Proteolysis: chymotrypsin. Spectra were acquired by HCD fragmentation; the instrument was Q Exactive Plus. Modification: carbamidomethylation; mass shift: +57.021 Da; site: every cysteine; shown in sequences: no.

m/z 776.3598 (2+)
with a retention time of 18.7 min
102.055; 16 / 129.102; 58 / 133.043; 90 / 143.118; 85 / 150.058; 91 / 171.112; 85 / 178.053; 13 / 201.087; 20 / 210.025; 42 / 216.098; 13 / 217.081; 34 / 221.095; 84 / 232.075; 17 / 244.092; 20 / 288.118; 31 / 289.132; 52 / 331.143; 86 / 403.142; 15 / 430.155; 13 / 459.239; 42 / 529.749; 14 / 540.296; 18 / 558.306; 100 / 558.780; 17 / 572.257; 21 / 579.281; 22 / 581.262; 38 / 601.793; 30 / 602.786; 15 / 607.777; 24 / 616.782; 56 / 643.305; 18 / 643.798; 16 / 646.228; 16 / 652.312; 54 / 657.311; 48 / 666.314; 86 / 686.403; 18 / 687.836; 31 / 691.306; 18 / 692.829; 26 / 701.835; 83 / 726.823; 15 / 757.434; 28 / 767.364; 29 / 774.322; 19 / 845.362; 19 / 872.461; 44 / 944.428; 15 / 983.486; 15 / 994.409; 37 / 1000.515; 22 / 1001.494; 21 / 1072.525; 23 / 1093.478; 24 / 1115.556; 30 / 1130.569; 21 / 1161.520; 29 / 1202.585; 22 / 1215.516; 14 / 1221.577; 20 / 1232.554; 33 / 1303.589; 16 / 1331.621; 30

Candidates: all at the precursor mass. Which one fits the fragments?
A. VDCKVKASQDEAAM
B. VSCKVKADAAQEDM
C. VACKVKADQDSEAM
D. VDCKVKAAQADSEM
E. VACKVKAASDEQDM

The answer is C. Matches among the b and y ions: 6 for A, 3 for B, 21 for C, 5 for D and 13 for E.

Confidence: secure
Annotation: 150.058 y1, 221.095 y2, 994.409 y9, 1093.478 y10, 1221.577 y11, 691.306 y12^2+, 726.823 y13^2+, 171.112 b2, 331.143 b3, 459.239 b4, 558.306 b5, 686.403 b6, 757.434 b7, 872.461 b8, 1000.515 b9, 1115.556 b10, 1202.585 b11, 601.793 b11^2+, 1331.621 b12, 666.314 b12^2+, 701.835 b13^2+, 602.786 y11-17^2+, 540.296 b5-18, 983.486 b9-17, 657.311 b12-18^2+, 692.829 b13-18^2+, 143.118 a2, 767.364 precursor-18^2+, 201.087 internal-EA, 216.098 internal-DQ-28, 217.081 internal-SE, 232.075 internal-AC, 244.092 internal-DQ, 288.118 internal-SEA, 289.132 internal-CK, 403.142 internal-DSEA, 430.155 internal-ADQD, 102.055 immonium E, 133.043 immonium C(cam)